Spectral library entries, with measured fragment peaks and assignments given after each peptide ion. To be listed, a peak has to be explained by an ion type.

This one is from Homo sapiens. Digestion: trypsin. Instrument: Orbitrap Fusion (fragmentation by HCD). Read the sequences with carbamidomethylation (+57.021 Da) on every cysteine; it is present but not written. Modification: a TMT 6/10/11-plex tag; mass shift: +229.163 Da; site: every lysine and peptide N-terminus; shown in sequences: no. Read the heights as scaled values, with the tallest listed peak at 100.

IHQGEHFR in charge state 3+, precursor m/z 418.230
101.071[6] (immonium Q) / 110.071[95] (immonium H) / 158.092[5] (y1-NH3+) /
175.119[20] (y1+) / 230.127[5] (y3++) / 230.170[100] (whole tag) /
240.660[5] (b2++) / 315.259[12] (a1+) / 322.187[9] (y2+) /
343.254[28] (b1+) / 378.182[5] (y6-H2O++) / 378.674[6] (y6-NH3++) /
412.554[8] (prec-NH3+++) / 452.318[6] (a2+) / 459.246[12] (y3+) /
480.313[22] (b2+) / 588.287[5] (y4+) / 645.311[20] (y5+) /
756.344[7] (y6-NH3+) / 773.370[8] (y6+)
Estimated probability: 99%

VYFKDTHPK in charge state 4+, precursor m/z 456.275
110.071[47] (immonium H) / 120.081[4] (immonium F) / 136.076[3] (immonium Y) /
211.119[3] (internal TH-CO) / 230.170[23] (whole tag) / 237.168[31] (y2++) /
239.114[14] (internal TH) / 301.243[4] (a1+) / 305.697[3] (y3++) /
329.238[7] (b1+) / 356.221[3] (y4++) / 376.275[35] (y1+) /
450.592[1] (b7+++) / 473.328[100] (y2+) / 492.302[8] (b2+) /
498.818[7] (b4++) / 556.331[88] (b5++) / 592.363[1] (y6++) /
597.851[10] (b6-H2O++) / 606.855[40] (b6++) / 620.360[2] (internal FKD) /
639.371[3] (b3+) / 675.385[8] (b7++) / 783.422[3] (internal YFKD)
Estimated probability: 99%

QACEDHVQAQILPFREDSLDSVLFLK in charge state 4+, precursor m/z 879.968
110.071[37] (immonium H) / 120.081[14] (immonium F) / 230.170[35] (whole tag) /
376.276[78] (y1+) / 485.716[100] (b6++) / 489.359[62] (y2+) /
535.250[38] (b7++) / 599.280[50] (b8++) / 634.798[40] (b9++) /
636.428[84] (y3+) / 698.828[53] (b10++) / 718.338[15] (b4+) /
749.512[58] (y4+) / 755.369[26] (b11++) / 811.904[16] (b12++) /
833.366[81] (b5+) / 861.423[17] (b20+++) / 890.432[36] (b21+++) /
923.458[12] (b22+++) / 935.613[25] (y6+) / 948.027[33] (y14++) /
970.424[32] (b6+) / 1004.571[33] (y15++) / 1061.115[21] (y16++) /
1069.496[12] (b7+) / 1125.144[22] (y17++) / 1125.644[34] (y17++ M+1) /
1160.661[48] (y18++) / 1216.180[20] (y19-NH3++) / 1224.690[48] (y19++) /
1225.191[80] (y19++ M+1) / 1326.642[26] (b21-NH3++)
Estimated probability: 99%